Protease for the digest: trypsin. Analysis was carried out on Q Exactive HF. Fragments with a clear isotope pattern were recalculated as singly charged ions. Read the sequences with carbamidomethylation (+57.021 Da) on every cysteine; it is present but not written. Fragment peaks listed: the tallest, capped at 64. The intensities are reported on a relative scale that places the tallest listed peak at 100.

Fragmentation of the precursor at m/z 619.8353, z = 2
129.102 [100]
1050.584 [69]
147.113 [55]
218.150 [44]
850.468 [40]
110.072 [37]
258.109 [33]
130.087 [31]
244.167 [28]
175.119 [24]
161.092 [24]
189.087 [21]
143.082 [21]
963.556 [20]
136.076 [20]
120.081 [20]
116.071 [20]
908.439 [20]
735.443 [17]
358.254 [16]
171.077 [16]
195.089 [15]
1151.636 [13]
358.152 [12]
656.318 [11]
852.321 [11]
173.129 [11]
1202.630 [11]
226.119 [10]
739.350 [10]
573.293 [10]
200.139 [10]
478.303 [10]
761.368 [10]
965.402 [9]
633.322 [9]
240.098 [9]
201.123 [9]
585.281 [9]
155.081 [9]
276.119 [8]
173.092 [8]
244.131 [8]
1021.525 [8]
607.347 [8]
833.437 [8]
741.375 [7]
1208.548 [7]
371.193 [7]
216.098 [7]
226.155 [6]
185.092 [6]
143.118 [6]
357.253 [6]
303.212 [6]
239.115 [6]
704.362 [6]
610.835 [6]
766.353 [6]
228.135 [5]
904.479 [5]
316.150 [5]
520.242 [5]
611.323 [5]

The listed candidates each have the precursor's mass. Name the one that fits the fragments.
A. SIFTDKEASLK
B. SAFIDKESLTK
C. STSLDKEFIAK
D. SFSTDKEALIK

Answer: C
Matches among the b and y ions: 3 for A, 2 for B, 14 for C and 2 for D.

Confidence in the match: 0.99
Explained peaks:
  147.113 y1
  218.150 y2
  478.303 y4
  607.347 y5
  735.443 y6
  850.468 y7
  963.556 y8
  1050.584 y9
  1151.636 y10
  189.087 b2
  276.119 b3
  761.368 b7
  908.439 b8
  1021.525 b9
  129.102 y1-H2O
  130.087 y1-NH3
  200.139 y2-H2O
  201.123 y2-NH3
  833.437 y7-NH3
  171.077 b2-H2O
  258.109 b3-H2O
  371.193 b4-H2O
  161.092 a2
  610.835 p-H2O++
  611.323 p-NH3++
  244.131 DK internal
  316.150 SLD internal
  520.242 DKEF internal
  120.081 Imm-F